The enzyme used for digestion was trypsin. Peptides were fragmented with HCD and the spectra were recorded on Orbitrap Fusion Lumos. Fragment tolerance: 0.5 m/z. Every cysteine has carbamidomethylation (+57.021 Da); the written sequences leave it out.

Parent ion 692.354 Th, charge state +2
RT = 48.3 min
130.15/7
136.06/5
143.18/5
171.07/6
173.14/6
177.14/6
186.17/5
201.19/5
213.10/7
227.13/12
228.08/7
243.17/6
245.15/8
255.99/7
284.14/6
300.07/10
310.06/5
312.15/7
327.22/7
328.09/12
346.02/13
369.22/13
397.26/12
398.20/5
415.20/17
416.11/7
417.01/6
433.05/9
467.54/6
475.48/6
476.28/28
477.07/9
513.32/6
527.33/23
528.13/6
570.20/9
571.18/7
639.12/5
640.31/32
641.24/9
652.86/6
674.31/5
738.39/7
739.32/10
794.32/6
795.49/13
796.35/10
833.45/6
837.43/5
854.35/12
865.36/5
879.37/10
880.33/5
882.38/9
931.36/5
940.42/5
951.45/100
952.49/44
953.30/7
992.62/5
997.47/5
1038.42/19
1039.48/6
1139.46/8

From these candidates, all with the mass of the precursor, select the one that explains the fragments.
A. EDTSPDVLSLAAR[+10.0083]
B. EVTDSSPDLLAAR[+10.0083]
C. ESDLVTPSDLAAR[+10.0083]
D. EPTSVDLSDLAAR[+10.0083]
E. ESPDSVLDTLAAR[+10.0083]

Selected: A, EDTSPDVLSLAAR[+10.0083].

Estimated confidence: near certain, 99%
Marked peaks: 255.99 y2 +AR[+10.0083], 327.22 y3 +A, 527.33 y5 +SL, 640.31 y6 +L, 739.32 y7 +V, 854.35 y8 +D, 951.45 y9 +P, 476.28 y9(2+), 1038.42 y10 +S, 1139.46 y11 +T, 570.20 y11(2+), 245.15 b2 +ED, 346.02 b3 +T, 433.05 b4 +S, 310.06 y3-NH3, 837.43 y8-NH3, 227.13 b2-H2O, 328.09 b3-H2O, 415.20 b4-H2O, 416.11 b4-H2O M+1, 528.13 y5 M+1, 641.24 y6 M+1, 952.49 y9 M+1